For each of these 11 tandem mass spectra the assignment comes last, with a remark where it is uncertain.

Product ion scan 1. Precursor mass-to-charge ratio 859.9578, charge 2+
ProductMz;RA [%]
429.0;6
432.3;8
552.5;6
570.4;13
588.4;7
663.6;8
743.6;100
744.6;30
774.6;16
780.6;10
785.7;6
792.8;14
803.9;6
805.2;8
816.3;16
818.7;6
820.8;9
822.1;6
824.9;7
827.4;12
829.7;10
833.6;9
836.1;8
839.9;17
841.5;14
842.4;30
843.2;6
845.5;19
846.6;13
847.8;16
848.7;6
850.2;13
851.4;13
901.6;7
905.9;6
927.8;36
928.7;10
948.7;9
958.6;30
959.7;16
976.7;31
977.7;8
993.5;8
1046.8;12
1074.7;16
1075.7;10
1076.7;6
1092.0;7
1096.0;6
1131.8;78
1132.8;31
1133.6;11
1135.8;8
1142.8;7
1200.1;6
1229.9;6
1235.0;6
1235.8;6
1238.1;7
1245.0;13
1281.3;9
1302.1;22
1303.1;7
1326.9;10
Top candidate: TGTSAGIGFAIPVDAVSR
Estimated probability: 90%
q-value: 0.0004 | Precursor neutral mass: 1717.901 Da
Fragment matches: 432.3 (y4), 570.4 (b7-H2O), 588.4 (b7), 743.6 (y7), 744.6 (y7 iso1), 774.6 (b9-H2O), 792.8 (b9), 845.5 (b10-H2O), 846.6 (b10-H2O iso1), 927.8 (y9), 928.7 (y9 iso1), 958.6 (b11-H2O), 959.7 (b11-H2O iso1), 976.7 (b11), 977.7 (b11 iso1), 1074.7 (y10), 1075.7 (y10 iso1), 1131.8 (y11), 1132.8 (y11 iso1), 1245.0 (y12), 1302.1 (y13), 1303.1 (y13 iso1)

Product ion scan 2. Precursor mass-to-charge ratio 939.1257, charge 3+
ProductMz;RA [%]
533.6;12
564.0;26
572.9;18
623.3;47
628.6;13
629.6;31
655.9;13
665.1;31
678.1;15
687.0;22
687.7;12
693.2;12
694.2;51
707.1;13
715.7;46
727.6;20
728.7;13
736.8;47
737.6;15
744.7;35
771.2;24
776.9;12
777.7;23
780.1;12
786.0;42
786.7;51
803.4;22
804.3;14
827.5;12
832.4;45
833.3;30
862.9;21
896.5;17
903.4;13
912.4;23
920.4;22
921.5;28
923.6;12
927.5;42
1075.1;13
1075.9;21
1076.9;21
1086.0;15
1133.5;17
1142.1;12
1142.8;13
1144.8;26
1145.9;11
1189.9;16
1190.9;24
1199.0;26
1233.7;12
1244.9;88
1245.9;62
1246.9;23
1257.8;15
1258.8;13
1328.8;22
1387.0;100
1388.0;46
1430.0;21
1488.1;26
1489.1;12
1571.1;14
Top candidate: M[+15.9949]EGHTDWVTAIATPVDNSDIILSASR
Estimated probability: 90%
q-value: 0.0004 | Precursor neutral mass: 2814.355 Da
Fragment matches: 533.6 (y5), 628.6 (y6-H2O), 629.6 (b11++ or y6-NH3), 665.1 (b12++), 694.2 (y13++), 715.7 (b13++), 744.7 (y14++), 780.1 (y15++), 1075.9 (y10), 1076.9 (b20-H2O++), 1133.5 (b21-H2O++), 1142.1 (b21++), 1144.8 (b10), 1145.9 (b10 iso1), 1189.9 (b22-H2O++), 1190.9 (y11), 1199.0 (b22++), 1257.8 (b11), 1258.8 (b11 iso1), 1328.8 (b12), 1387.0 (y13), 1388.0 (y13 iso1), 1430.0 (b13), 1488.1 (y14), 1489.1 (y14 iso1)

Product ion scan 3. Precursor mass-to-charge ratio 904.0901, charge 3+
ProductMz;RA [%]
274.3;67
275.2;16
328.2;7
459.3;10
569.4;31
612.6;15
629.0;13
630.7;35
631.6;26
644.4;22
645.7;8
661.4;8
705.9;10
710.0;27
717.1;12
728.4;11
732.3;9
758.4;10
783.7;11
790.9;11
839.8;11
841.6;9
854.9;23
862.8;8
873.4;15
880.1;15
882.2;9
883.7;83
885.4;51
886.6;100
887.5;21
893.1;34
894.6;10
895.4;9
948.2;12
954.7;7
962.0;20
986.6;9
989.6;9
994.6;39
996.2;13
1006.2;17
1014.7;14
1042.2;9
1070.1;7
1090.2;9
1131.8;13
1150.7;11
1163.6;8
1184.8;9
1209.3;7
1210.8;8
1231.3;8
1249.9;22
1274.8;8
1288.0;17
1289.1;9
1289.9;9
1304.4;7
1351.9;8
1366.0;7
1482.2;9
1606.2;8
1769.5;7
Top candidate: DVEDNFAIVFAAMGVNM[+15.9949]ETAQFFK
Estimated probability: 90%
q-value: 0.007 | Precursor neutral mass: 2709.248 Da
Fragment matches: 459.3 (b4), 569.4 (y4), 710.0 (y12++), 854.9 (y15++), 886.6 (b8-H2O), 887.5 (b8-H2O iso1), 996.2 (y18++), 1131.8 (y9), 1150.7 (b10), 1209.3 (b22++), 1274.8 (b12-H2O), 1288.0 (y11), 1289.1 (y11 iso1)

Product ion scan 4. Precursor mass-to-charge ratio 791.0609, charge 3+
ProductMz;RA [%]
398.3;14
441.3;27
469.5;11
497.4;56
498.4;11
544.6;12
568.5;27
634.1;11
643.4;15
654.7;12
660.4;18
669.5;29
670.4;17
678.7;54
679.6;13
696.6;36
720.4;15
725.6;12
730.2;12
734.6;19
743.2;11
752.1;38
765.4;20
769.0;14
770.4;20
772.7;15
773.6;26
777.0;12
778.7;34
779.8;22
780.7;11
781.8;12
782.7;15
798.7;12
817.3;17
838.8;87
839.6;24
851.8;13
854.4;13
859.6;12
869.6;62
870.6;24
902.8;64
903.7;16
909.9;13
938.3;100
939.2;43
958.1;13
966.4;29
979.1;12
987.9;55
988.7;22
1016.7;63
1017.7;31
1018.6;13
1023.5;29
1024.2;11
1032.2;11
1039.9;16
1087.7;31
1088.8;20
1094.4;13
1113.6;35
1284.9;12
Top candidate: AIAAAVAQSPEFQAFAEDIFM[+15.9949]K
Estimated probability: 99%
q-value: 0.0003 | Precursor neutral mass: 2370.161 Da
Fragment matches: 398.3 (b5), 441.3 (y3), 469.5 (a6), 497.4 (b6), 498.4 (b6 iso1), 544.6 (y9++), 568.5 (b7), 634.1 (b13-H2O++), 669.5 (y5), 678.7 (b14++), 696.6 (b8), 743.2 (b15-H2O++), 752.1 (b15++), 778.7 (b16-H2O++), 838.8 (y14++), 869.6 (y7), 870.6 (y7 iso1), 902.8 (y15++), 909.9 (b18++), 938.3 (y16++), 966.4 (b19++), 987.9 (y17++), 1016.7 (y8), 1017.7 (y8 iso1), 1039.9 (b20++), 1087.7 (y9), 1088.8 (y9 iso1), 1094.4 (y20++), 1284.9 (b13)

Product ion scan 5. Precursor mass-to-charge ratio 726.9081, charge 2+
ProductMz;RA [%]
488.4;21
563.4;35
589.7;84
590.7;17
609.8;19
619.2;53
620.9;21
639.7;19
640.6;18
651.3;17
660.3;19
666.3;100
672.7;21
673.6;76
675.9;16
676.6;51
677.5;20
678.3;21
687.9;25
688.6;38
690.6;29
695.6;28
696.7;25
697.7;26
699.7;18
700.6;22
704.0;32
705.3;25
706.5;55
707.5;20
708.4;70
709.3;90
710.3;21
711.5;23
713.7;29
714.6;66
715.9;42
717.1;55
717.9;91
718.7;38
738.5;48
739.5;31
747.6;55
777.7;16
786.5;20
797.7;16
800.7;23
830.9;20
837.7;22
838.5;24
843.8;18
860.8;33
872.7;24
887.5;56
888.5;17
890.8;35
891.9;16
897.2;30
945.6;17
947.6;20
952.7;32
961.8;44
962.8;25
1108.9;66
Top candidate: TDKFTLALSSTLR
Estimated probability: 99%
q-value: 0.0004 | Species: Selaginella moellendorffii | Precursor neutral mass: 1451.802 Da
Fragment matches: 563.4 (y5), 619.2 (y11++), 676.6 (y6), 677.5 (y6 iso1), 706.5 (b6), 707.5 (b6 iso1), 717.9 (parent-H2O++), 747.6 (y7), 777.7 (b7), 860.8 (y8), 872.7 (b8-H2O), 890.8 (b8), 891.9 (b8 iso1), 961.8 (y9), 962.8 (y9 iso1), 1108.9 (y10)

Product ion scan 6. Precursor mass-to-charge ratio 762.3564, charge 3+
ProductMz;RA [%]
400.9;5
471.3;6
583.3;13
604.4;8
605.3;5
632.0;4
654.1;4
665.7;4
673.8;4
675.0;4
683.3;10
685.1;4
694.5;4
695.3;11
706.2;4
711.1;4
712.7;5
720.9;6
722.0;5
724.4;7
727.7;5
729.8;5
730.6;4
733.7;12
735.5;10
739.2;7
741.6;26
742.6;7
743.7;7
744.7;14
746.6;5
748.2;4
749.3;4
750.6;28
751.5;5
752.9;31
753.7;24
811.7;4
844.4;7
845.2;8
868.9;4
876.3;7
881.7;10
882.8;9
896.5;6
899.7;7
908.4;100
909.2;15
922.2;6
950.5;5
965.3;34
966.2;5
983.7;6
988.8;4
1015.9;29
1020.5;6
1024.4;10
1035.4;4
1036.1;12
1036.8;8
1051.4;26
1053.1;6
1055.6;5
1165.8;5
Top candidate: SPATNPELNMYWADATM[+15.9949]TKK
Estimated probability: 85%
Close rivals: SPATNPELNM[+15.9949]YWADATMTKK (5%)
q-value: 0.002 | Precursor neutral mass: 2284.047 Da
Fragment matches for the leading candidate: 471.3 (b5), 695.3 (y6), 733.7 (y19+++), 881.7 (b16++ or y8), 908.4 (y15++), 965.3 (y16++), 1015.9 (y17++), 1051.4 (y18++), 1055.6 (b10)

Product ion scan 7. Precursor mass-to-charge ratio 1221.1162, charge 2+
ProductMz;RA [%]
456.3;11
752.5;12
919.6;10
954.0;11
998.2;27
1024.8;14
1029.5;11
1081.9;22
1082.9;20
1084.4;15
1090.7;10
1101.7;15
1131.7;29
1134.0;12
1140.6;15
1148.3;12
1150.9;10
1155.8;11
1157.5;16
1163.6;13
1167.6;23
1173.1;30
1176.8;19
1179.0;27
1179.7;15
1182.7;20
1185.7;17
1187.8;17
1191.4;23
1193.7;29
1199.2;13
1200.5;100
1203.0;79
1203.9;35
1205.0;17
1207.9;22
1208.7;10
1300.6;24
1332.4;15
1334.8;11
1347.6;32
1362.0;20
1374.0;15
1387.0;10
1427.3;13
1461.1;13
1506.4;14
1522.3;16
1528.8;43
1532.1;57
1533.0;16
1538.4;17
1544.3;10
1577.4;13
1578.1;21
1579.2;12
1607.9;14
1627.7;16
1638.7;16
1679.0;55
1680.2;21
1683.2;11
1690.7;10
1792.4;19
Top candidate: LPDNPIIFASDSFLELTEYTR
Estimated probability: 90%
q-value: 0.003 | Precursor neutral mass: 2440.218 Da
Fragment matches: 1532.1 (y13), 1533.0 (y13 iso1), 1679.0 (y14), 1680.2 (y14 iso1)

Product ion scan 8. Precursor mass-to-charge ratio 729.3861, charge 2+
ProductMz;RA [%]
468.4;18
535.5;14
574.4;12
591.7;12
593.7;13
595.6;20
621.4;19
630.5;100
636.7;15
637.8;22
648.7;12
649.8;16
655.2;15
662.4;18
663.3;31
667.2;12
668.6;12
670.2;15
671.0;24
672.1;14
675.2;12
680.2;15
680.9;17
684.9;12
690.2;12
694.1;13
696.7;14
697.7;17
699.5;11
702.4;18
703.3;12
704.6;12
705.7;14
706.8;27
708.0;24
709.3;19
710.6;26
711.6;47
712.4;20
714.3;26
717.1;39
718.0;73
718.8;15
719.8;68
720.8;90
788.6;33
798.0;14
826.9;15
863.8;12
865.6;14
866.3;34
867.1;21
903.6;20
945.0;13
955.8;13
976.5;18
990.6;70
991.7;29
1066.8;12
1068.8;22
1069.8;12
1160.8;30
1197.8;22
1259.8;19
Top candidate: VVVGISDGPMLENK
Estimated probability: 99%
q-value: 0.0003 | Precursor neutral mass: 1456.758 Da
Fragment matches: 468.4 (b5), 630.5 (y12++), 680.2 (y13++), 720.8 (parent-H2O++), 788.6 (y7), 903.6 (y8), 955.8 (b10), 990.6 (y9), 991.7 (y9 iso1), 1068.8 (b11), 1069.8 (b11 iso1), 1160.8 (y11), 1197.8 (b12), 1259.8 (y12)

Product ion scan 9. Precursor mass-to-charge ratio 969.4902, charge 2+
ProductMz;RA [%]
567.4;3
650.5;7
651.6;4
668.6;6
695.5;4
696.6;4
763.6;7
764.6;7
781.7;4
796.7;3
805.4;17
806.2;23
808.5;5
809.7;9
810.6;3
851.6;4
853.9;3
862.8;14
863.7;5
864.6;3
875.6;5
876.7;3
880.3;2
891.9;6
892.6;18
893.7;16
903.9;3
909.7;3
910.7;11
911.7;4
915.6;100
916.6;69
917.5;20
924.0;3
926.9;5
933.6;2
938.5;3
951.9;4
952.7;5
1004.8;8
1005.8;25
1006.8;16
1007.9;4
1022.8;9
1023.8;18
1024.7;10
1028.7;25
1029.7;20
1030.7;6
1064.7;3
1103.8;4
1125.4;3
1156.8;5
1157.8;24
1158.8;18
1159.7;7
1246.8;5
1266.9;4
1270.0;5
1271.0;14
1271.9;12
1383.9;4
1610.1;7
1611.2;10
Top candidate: TINPELLEIPSDM[+15.9949]FFR
Estimated probability: 90%
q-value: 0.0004 | Species: Selaginella moellendorffii | Precursor neutral mass: 1936.966 Da
Fragment matches: 650.5 (b6-H2O), 668.6 (b6), 763.6 (b7-H2O), 764.6 (b7-NH3), 781.7 (b7), 862.8 (y14++), 892.6 (b8-H2O), 910.7 (b8), 911.7 (b8 iso1), 915.6 (y7), 916.6 (y7 iso1), 1005.8 (b9-H2O), 1023.8 (b9), 1024.7 (b9 iso1), 1028.7 (y8), 1029.7 (y8 iso1), 1103.8 (b10-NH3), 1157.8 (y9), 1158.8 (y9 iso1), 1271.0 (y10), 1271.9 (y10 iso1), 1383.9 (y11)

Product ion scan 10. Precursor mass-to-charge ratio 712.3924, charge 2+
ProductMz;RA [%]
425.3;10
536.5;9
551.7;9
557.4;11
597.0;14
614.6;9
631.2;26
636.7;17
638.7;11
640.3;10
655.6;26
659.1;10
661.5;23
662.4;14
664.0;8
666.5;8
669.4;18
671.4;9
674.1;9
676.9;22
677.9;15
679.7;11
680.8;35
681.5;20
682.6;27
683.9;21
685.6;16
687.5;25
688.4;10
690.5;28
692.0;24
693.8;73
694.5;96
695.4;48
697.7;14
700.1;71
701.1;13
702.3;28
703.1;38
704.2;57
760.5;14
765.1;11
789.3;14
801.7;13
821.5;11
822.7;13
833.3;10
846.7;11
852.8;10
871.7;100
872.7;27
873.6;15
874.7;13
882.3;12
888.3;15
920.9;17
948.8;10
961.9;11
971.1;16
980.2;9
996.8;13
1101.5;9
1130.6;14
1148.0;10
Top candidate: YFNKPAAQIIMK
Estimated probability: 90%
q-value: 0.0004 | Precursor neutral mass: 1422.770 Da
Fragment matches: 425.3 (b3), 536.5 (b4-NH3), 614.6 (y5-H2O), 703.1 (parent-H2O++), 871.7 (y8), 872.7 (y8 iso1)

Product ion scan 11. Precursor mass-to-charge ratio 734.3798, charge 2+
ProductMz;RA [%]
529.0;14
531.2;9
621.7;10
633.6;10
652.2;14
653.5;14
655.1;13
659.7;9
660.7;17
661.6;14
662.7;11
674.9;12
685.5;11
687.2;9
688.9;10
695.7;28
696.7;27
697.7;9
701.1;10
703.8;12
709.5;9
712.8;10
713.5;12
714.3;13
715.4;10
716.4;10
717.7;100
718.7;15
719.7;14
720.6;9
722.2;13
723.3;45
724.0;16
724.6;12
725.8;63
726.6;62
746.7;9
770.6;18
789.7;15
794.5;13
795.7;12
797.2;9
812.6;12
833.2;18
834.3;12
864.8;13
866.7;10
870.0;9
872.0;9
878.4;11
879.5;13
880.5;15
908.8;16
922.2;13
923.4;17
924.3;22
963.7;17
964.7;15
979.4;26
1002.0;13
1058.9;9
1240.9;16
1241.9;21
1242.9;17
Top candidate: VQNYVDFLDNLK
Estimated probability: 70%
Close rivals: anything else (30%)
Precursor neutral mass: 1466.745 Da
Fragment matches: 725.8 (parent-H2O++), 864.8 (y7), 866.7 (b7), 963.7 (y8), 1240.9 (y10)

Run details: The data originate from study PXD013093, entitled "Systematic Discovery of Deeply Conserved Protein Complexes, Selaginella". Biological source: Selaginella moellendorffii. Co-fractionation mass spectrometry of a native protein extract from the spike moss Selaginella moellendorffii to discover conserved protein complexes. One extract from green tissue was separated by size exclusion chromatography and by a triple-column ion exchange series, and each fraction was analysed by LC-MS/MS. Native extract in Tris/NaCl/NP40 buffer; SEC or triple-column ion exchange (PolyWax, PolyWax, PolyCAT) HPLC fractionation; SP3 or ultrafiltration buffer exchange, reduction/alkylation, trypsin digest, C18 desalting; 75 min data-dependent LC-MS/MS on Orbitrap Fusion/Lumos. The digesting enzyme was trypsin. MS/MS acquired on Orbitrap Fusion Lumos. The fragment scans are low resolution (about ±0.5 m/z).